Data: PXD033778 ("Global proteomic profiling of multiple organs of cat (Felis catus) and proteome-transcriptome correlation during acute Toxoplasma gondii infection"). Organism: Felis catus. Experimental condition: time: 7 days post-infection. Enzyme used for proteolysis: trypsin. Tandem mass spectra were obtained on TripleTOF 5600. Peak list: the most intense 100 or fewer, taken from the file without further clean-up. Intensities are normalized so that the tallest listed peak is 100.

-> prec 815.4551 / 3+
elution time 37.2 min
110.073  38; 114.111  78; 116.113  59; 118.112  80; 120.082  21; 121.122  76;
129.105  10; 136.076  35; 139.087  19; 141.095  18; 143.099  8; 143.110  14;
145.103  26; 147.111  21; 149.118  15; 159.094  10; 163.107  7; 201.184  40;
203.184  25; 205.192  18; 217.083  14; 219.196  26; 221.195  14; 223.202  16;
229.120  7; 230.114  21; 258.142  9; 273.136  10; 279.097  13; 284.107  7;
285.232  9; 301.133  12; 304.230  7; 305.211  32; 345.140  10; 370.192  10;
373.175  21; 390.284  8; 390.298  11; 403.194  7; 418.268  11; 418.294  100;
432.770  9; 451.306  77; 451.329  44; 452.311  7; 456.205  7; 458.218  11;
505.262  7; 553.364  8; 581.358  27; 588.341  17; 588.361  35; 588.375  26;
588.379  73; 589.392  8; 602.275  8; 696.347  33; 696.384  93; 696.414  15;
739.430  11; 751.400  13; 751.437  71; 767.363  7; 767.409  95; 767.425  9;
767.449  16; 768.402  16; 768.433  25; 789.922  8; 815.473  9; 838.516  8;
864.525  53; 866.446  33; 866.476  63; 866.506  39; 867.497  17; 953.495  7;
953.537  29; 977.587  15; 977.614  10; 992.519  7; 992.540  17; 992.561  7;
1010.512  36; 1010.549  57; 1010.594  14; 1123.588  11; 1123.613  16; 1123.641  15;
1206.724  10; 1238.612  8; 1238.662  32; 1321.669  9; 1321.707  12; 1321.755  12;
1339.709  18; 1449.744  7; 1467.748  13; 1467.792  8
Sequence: [+304.2054]-IYDAVSGIDTQIIYHK[+304.2054] (confidence 99%)
Mods: an iTRAQ 8-plex tag on the N-terminus and an iTRAQ 8-plex tag on K16
Formula: C98[13C]14H178N26[15N]2O32
Calculated mass: 2443.3572 Da
Precursor error: -5.6 ppm
Bonds covered: 14 of 15
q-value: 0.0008
Species: Felis catus
Neutral mass: 2443.343 Da
Residues whose order the peaks leave open: H15-K16
Explained peaks: 418.294 = b1, 696.384 = b3, 118.112 = reporter ion, 114.111 = reporter ion, 121.122 = reporter ion, 751.437 = y3, 866.476 = y13-NH3 2+, 116.113 = reporter ion, 1010.549 = b7, 864.525 = y4, 866.506 = b5, 110.073 = Imm-H, 136.076 = Imm-Y, 1238.662 = b9, 953.537 = b6, 581.358 = b2, 588.375 = y2, 373.175 = int. DAVS, 1339.709 = b10, 992.540 = b7-H2O, 1123.641 = b8, 1467.748 = b11, 1321.707 = b10-H2O, 1321.755 = y8, 739.430 = a4, 390.298 = a1, 1206.724 = y7, 345.140 = int. DTQ, 977.614 = y5, 767.425 = b4, 432.770 = y4 2+, 553.364 = a2, 1449.744 = b11-H2O